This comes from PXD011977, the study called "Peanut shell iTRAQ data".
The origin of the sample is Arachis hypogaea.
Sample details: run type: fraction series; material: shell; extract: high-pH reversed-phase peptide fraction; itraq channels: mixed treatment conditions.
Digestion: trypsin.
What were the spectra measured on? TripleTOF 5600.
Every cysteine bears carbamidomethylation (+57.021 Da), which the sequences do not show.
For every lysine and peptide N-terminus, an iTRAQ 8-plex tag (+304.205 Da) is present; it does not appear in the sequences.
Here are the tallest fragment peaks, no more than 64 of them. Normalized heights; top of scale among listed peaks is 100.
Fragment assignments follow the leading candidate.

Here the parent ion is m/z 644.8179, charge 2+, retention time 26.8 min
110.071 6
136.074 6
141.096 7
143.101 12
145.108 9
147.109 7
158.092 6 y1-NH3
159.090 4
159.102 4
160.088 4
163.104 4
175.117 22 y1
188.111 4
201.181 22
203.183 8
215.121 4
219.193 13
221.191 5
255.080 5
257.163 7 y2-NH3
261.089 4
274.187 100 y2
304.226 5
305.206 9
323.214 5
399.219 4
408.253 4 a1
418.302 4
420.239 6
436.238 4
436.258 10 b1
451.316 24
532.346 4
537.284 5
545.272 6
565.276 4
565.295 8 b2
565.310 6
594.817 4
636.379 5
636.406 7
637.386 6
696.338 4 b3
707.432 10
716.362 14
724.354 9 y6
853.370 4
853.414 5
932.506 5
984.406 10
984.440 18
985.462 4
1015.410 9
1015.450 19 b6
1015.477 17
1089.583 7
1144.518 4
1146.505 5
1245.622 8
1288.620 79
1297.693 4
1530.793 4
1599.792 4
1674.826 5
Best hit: MEMFGDVR
Posterior probability: 99%
Theoretical neutral mass: 1287.6258 Da
Precursor mass error: -3.6 ppm
Intensity explained: 30%